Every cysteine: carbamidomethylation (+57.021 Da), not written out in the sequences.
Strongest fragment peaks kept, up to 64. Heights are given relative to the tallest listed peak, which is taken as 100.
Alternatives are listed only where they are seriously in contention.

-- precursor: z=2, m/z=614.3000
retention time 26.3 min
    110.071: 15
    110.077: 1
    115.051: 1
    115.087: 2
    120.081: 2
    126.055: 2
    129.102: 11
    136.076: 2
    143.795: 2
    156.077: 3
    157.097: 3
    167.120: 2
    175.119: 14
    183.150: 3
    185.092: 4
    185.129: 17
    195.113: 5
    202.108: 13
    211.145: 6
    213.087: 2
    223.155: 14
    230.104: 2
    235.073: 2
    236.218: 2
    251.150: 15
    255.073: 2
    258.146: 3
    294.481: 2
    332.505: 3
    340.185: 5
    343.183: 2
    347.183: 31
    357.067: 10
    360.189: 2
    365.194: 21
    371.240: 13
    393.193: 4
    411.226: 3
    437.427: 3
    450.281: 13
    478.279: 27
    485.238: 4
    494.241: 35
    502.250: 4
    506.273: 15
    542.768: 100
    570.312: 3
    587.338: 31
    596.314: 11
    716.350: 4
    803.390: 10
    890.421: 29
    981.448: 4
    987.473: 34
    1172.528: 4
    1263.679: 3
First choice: (+42.01)-TPPSSESEPVR, 0.90
Molecular formula: C51H82N14O21
Bonds covered: 6 of 10
From protein: Hematopoietic lineage cell-specific protein (HCLS1, P14317)
Protein positions: 308-318
Residues whose order the peaks leave open: S5-E8, P9-V10
Peak assignments: 157.097 -> int PS-CO, 167.120 -> int PP-CO, 175.119 -> y1, 185.092 -> int PS, 195.113 -> int PP, 371.240 -> y3, 393.193 -> y7-H2O²⁺, 485.238 -> y9-H2O²⁺, 494.241 -> y9²⁺, 542.768 -> y10²⁺, 803.390 -> y7, 890.421 -> y8, 987.473 -> y9

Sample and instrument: The specimen is from Homo sapiens. Fragmentation method: HCD.